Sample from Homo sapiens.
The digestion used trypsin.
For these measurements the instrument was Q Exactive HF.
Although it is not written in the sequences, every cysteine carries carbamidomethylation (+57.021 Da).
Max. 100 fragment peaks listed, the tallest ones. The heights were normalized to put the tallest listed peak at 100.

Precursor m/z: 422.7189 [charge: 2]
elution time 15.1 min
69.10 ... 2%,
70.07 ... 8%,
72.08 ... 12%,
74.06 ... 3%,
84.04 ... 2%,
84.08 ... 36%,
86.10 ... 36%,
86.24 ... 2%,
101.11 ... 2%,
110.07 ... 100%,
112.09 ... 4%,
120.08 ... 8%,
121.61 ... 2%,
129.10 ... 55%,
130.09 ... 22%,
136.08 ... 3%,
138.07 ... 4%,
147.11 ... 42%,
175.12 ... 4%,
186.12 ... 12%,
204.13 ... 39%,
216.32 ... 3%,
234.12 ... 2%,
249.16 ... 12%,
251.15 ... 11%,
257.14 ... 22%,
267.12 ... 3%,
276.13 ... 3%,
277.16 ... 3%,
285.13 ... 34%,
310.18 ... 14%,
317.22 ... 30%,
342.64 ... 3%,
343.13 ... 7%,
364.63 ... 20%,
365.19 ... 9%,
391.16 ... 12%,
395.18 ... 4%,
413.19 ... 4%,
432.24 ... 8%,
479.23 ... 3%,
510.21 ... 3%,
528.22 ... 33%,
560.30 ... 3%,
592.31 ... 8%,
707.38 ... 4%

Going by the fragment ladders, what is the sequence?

A neutral mass of 843.423 Da follows from the precursor at m/z 422.7189 with charge 2+.

The y ladder begins at 19.018 (water plus a proton) and is read from the C-terminus:
y1 147.11: +128.09 = K
y2 204.13: +57.02 = G
y3 317.22: +113.09 = L/I
y4 432.24: +115.02 = maybe D
y5 560.30: +128.06 = Q
y6 707.38: +147.08 = F
From the last y ion to the whole peptide (MH+): 137.05 = H

For the b series, read from the N-terminus and start from a proton (1.007):
b2 285.13: +284.12 = a gap that could be F + H
b3 413.19: +128.06 = Q
b4 528.22: +115.03 = maybe D
Remaining mass between the last b ion and MH+ - H2O: 298.20 = a gap, not read here

Combined: HFQ[115.03 Da]LGK. These steps give only the mass of each gap. I and L are not distinguished.

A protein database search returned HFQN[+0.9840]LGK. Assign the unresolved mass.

- N[+0.9840]: calculated 115.027, observed 115.03
The peptide's calculated mass is 843.424 Da.

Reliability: very high
Peak assignments:
84.04,imm. Q-NH3
84.08,imm. K-NH3
86.10,imm. L/I
101.11,imm. K
110.07,imm. H
120.08,imm. F
129.10,y1-H2O
130.09,y1-NH3
147.11,y1
186.12,y2-H2O
204.13,y2
257.14,a2
276.13,internal-FQ
285.13,b2
317.22,y3
391.16,internal-FQN[+0.9840]
395.18,b3-H2O
413.19,b3
432.24,y4
510.21,b4-H2O
528.22,b4
560.30,y5
707.38,y6